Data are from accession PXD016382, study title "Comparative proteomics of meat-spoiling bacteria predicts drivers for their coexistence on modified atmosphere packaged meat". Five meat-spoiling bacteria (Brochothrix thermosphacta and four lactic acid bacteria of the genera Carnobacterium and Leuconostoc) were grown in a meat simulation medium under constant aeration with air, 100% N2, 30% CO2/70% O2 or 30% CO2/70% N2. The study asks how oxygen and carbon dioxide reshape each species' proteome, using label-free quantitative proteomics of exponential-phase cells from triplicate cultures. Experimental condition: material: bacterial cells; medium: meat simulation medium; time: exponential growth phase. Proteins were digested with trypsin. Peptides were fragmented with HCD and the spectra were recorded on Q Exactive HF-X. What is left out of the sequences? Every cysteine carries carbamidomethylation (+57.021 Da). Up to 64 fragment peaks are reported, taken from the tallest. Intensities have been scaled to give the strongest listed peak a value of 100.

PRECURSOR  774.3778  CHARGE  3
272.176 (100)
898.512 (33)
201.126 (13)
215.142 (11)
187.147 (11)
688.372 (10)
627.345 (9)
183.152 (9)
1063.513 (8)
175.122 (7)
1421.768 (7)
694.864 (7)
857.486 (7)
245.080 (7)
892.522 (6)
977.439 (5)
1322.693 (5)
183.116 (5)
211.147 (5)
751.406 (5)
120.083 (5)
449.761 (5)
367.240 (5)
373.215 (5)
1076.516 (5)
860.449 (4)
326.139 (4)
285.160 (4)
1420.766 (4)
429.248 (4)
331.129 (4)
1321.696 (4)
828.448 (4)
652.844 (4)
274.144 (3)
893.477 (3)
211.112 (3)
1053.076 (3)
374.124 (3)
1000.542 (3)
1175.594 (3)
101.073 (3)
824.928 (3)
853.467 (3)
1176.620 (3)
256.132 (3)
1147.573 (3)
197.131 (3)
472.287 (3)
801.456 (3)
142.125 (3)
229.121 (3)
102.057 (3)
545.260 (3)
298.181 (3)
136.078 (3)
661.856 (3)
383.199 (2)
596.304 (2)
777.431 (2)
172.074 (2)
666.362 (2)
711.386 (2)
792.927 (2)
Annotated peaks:
175.122 → y1 +R
853.467 → y7
1000.542 → y8 +F
1147.573 → y9 +M[+15.9949]
694.864 → y12^2 +GAI
751.406 → y13^2 +L
824.928 → y14^2 +M[+15.9949]
860.449 → y15^2 +A
229.121 → b2 +EV
792.927 → y14-CH4SO^2
828.448 → y15-CH4SO^2
211.112 → b2-H2O
326.139 → b3-H2O
102.057 → a1
201.126 → a2
120.083 → imm(F)
Candidate peptides:
1) EVDEEAM[+15.9949]LGAIM[+15.9949]FGHEEIIR [90%]
Modifications: oxidation on M7 and oxidation on M12 | Molecular formula: C99H157N25O35S2 | Mass error: +17.2 ppm | Intensity explained: 18% | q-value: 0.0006 | Species: Brochothrix thermosphacta | Neutral mass: 2320.112 Da | Residues the ladder does not order: E1-V2, D3-E5, G9-I11, G14-I19
Likely interfering peptide: ITNDTPIHLSTQVPISTLDPR, 3+, precursor 773.43. Ions: b2 215.142, y2 272.176, y6 688.372, y7 801.456, y8 898.512, b12 1321.696, b13 1420.766